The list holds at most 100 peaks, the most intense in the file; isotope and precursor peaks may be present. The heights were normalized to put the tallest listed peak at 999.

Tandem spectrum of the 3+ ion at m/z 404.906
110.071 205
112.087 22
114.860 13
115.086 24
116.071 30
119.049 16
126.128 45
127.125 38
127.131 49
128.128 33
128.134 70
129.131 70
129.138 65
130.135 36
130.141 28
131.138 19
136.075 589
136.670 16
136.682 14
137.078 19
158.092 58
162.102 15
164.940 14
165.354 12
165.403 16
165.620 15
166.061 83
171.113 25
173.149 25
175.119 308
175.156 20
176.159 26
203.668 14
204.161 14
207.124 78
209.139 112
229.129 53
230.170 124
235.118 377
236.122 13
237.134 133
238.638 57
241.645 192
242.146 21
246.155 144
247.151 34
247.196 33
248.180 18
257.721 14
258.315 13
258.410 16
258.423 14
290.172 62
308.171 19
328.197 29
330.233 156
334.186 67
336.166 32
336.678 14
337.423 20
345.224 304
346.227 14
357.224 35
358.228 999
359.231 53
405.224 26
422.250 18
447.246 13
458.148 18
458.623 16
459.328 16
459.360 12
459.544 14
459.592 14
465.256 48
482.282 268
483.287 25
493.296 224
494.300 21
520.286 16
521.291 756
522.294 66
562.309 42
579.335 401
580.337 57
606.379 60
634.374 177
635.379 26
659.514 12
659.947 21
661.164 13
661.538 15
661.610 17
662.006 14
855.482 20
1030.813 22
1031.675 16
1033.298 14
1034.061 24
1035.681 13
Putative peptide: [+229.1629]-QYLPHVAR [0.99]
Mods: a TMT 6/10/11-plex tag on the N-terminus
Elemental formula: C53[13C]4H90N15[15N]O13
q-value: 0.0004
From protein: Surfeit locus protein 4 (Surf4, Q64310)
Organism: Mus musculus
Neutral mass: 1211.696 Da
Assignments: H immonium 110.07; R-NH3 immonium 112.09; reporter ion 126.13; reporter ion 127.13; reporter ion 127.13; reporter ion 128.13; reporter ion 128.13; reporter ion 129.13; reporter ion 129.14; reporter ion 130.14; reporter ion 130.14; reporter ion 131.14; Y immonium 136.08; Y immonium isotope 137.08; y1-NH3 158.09; int. VA 171.11; y1 175.12; int. PH-CO 207.12; int. HV-CO 209.14; y2-NH3 229.13; tag ion 230.17; int. PH 235.12; int. PH isotope 236.12; int. HV 237.13; y4++ 241.65; y4++ isotope 242.15; y2 246.16; y5++ 290.17; int. HVA 308.17; y3-NH3 328.20; a1 330.23; int. PHV 334.19; y3 345.22; y3 isotope 346.23; b1 358.23; b1 isotope 359.23; int. PHVA 405.22; y4-NH3 465.26; y4 482.28; y4 isotope 483.29; a2 493.30; a2 isotope 494.30; b2 521.29; b2 isotope 522.29; y5-NH3 562.31; y5 579.34; y5 isotope 580.34; a3 606.38; b3 634.37; b3 isotope 635.38; y7 855.48

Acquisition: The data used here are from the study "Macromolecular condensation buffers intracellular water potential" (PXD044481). The biological material was derived from Mus musculus. Sample conditions: material: primary lung fibroblasts; tmt channels: control, hypoosmotic, hyperosmotic, low temperature, high temperature (duplicates) mixed in one run. Peptides were generated by digestion with trypsin. These are HCD spectra acquired on Q Exactive.